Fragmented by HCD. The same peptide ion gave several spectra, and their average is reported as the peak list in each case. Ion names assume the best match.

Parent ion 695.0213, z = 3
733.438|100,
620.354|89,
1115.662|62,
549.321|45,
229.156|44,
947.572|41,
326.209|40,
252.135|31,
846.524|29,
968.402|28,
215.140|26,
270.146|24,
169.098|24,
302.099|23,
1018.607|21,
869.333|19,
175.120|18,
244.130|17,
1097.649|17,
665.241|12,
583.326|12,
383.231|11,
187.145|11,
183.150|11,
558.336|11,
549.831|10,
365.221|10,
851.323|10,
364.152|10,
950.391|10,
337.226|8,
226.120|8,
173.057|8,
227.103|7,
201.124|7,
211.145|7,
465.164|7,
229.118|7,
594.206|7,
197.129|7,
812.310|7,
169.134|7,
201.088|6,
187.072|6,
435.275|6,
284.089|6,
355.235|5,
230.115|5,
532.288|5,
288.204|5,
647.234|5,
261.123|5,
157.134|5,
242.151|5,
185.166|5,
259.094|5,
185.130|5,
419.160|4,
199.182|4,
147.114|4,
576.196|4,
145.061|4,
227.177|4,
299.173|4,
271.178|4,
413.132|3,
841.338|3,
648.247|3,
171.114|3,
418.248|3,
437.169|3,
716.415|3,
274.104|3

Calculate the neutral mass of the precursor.
Mass (neutral) 2082.042 Da, computed as (m/z − 1.00728) × 3.

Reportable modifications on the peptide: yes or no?
Yes. Present: deamidation on N1.

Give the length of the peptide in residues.
19 residues.

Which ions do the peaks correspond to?
y1 = 175.12; y2 = 288.20; y3 = 435.28; y4 = 549.32; y5 = 620.35; y6 = 733.44; y7 = 846.52; y8 = 947.57; y9 = 1018.61; y10 = 1115.66; y10++ = 558.34; b2 = 173.06; b3 = 302.10; b4 = 465.16; b5 = 594.21; b6 = 665.24; b7 = 812.31; b8 = 869.33; b9 = 968.40; y2-NH3 = 271.18; y3-NH3 = 418.25; y4-NH3 = 532.29; y6-NH3 = 716.42; y10-H2O = 1097.65; b3-H2O = 284.09; b5-H2O = 576.20; b6-H2O = 647.23; b8-H2O = 851.32; b9-H2O = 950.39; a2 = 145.06; a3 = 274.10; a4 = 437.17; a8 = 841.34; int(LA-CO) = 157.13; int(PA) = 169.10; int(VP-CO) = 169.13; int(LA) = 185.13; int(GE) = 187.07; int(TI-CO) = 187.15; int(VP) = 197.13; int(IL-CO) = 199.18; int(EA) = 201.09; int(TI) = 215.14; int(IL) = 227.18; int(PAT-H2O) = 252.14; int(PAT) = 270.15; int(LAN) = 299.17; int(YEA) = 364.15; int(PATI) = 383.23; b6-H2O isotope = 648.25

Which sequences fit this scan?
N[Deamidated]GEYEAFGVPATILANFLR, 0.99

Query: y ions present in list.
y1, y2, y3, y4, y5, y6, y7, y8, y9 and y10.

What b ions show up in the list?
b2, b3, b4, b5, b6, b7, b8 and b9.